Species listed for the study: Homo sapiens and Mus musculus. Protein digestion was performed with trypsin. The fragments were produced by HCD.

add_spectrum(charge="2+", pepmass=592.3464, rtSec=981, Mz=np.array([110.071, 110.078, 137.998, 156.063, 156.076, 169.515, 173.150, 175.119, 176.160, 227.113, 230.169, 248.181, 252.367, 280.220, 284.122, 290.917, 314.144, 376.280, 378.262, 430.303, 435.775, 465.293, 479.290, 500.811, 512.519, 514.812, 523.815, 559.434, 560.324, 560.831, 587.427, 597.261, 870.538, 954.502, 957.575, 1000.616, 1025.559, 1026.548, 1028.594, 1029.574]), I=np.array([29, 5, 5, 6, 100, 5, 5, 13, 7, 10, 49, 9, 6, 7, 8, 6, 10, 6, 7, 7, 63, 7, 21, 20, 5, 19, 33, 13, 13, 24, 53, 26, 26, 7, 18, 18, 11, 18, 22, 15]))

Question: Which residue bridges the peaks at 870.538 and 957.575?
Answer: The gap comes to 87.037. The residue that fits is serine (S), residue mass 87.032.

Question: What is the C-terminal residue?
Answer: Residue: histidine (H).

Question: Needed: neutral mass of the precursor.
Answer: (m/z − 1.00728) × 2 = 1182.678 Da.

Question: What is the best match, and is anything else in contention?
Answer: [+229.1629]-K[+229.1629]PADSAH
Match probability: 90%

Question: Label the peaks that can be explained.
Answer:
Imm-H 110.071
y1 156.076
y2 227.113
tag ion 230.169
internal PAD 284.122
y3 314.144
b4++ 435.775
b5++ 479.290
b6++ 514.812
a1 559.434
b1 587.427
y6 597.261
b4 870.538
b5 957.575

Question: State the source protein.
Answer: Structural maintenance of chromosomes flexible hinge domain-containing protein 1 (Smchd1, Q6P5D8, Mus musculus), residues 291 to 297.

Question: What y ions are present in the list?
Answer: y1, y2, y3 and y6.